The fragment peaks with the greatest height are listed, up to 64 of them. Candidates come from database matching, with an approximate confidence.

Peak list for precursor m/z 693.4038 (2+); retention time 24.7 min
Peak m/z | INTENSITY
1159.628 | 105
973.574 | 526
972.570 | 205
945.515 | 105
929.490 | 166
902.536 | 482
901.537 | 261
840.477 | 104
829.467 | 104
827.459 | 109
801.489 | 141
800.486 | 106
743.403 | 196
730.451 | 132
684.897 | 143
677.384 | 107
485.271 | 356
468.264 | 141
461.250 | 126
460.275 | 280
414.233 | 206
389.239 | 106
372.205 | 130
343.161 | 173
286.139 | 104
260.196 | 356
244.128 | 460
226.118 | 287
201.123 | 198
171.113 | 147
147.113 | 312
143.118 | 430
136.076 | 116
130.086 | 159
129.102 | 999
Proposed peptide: GIDKATAAVVAELK
Confidence: 99%
Close rivals: none
Modifications: none | Precursor error: +0.3 ppm | Explained intensity: 57% | Backbone bonds with an ion: 10 of 13 | Precursor neutral mass: 1384.793 Da | Stretches of unproven order: G1-I2, A7-V9
Ion assignments: 129.102 (y1-H2O) | 244.128 (DK internal) | 143.118 (a2) | 485.271 (b5) | 260.196 (y2) | 147.113 (y1) | 460.275 (y4) | 901.537 (y9) | 414.233 (b4) | 972.570 (y10) | 130.086 (y1-NH3) | 171.113 (b2) | 827.459 (b9) | 389.239 (y3) | 800.486 (y8) | 286.139 (b3)

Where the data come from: Recorded for this sample: material: biological traces on historical clothing; extract: SDS-PAGE single band, trypsin digest. Enzyme: trypsin. Instrument used: Orbitrap Astral.